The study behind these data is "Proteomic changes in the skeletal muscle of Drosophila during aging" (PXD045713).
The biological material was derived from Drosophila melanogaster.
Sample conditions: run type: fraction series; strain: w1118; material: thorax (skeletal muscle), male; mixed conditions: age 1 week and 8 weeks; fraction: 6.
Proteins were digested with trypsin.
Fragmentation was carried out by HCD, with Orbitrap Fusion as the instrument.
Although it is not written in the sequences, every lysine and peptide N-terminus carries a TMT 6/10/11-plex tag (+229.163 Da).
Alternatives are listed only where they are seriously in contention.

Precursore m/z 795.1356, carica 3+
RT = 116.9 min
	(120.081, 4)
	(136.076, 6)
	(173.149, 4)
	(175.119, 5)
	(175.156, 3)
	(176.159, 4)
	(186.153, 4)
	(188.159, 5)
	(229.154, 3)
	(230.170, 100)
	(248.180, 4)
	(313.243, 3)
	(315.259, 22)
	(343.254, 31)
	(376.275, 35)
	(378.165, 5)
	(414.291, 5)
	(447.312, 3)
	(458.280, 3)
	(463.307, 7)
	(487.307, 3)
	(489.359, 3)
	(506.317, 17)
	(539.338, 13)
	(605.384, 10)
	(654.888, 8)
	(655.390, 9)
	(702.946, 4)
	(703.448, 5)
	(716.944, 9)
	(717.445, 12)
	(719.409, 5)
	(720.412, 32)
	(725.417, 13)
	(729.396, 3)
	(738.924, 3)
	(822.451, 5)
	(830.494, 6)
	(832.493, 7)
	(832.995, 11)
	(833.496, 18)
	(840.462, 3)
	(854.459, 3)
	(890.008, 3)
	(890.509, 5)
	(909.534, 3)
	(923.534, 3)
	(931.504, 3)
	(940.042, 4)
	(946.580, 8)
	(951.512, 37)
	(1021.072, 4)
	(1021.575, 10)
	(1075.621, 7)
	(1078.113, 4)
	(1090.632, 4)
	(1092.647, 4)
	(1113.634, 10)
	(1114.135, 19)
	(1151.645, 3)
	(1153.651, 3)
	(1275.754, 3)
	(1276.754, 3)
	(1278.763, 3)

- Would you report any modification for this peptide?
  No modifications to list.

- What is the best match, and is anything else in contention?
    IYVDLIEKPEWYK 99%

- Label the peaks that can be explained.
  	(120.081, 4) ?
	(136.076, 6) immonium Y
	(173.149, 4) ?
	(175.119, 5) ?
	(175.156, 3) ?
	(176.159, 4) ?
	(186.153, 4) ?
	(188.159, 5) ?
	(229.154, 3) ?
	(230.170, 100) cleaved tag
	(248.180, 4) ?
	(313.243, 3) ?
	(315.259, 22) a1
	(343.254, 31) b1
	(376.275, 35) y1
	(378.165, 5) internal-YVD
	(414.291, 5) ?
	(447.312, 3) ?
	(458.280, 3) ?
	(463.307, 7) ?
	(487.307, 3) internal-EK
	(489.359, 3) ?
	(506.317, 17) b2
	(539.338, 13) y2
	(605.384, 10) b3
	(654.888, 8) y6++
	(655.390, 9) y6++ 13C
	(702.946, 4) ?
	(703.448, 5) ?
	(716.944, 9) b8++
	(717.445, 12) b8++ 13C
	(719.409, 5) y7++
	(720.412, 32) b4
	(725.417, 13) y3
	(729.396, 3) ?
	(738.924, 3) ?
	(822.451, 5) ?
	(830.494, 6) ?
	(832.493, 7) y9++
	(832.995, 11) y9++ 13C
	(833.496, 18) b5
	(840.462, 3) ?
	(854.459, 3) y4
	(890.008, 3) y10++
	(890.509, 5) y10++ 13C
	(909.534, 3) ?
	(923.534, 3) ?
	(931.504, 3) ?
	(940.042, 4) ?
	(946.580, 8) b6
	(951.512, 37) y5
	(1021.072, 4) y12++
	(1021.575, 10) y12++ 13C
	(1075.621, 7) b7
	(1078.113, 4) ?
	(1090.632, 4) ?
	(1092.647, 4) ?
	(1113.634, 10) ?
	(1114.135, 19) ?
	(1151.645, 3) ?
	(1153.651, 3) ?
	(1275.754, 3) ?
	(1276.754, 3) ?
	(1278.763, 3) ?

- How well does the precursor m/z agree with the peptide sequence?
  The mass error is +1.8 ppm, as the calculated m/z is 795.1342.

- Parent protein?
  IP16242p (Q29QZ8), residues 66 to 78 (not unique: other genes encoding it, 1).

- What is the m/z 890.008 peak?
  Peak m/z 890.008 -> y10++: the last 10 residues (DLIEKPEWYK), charge 2+.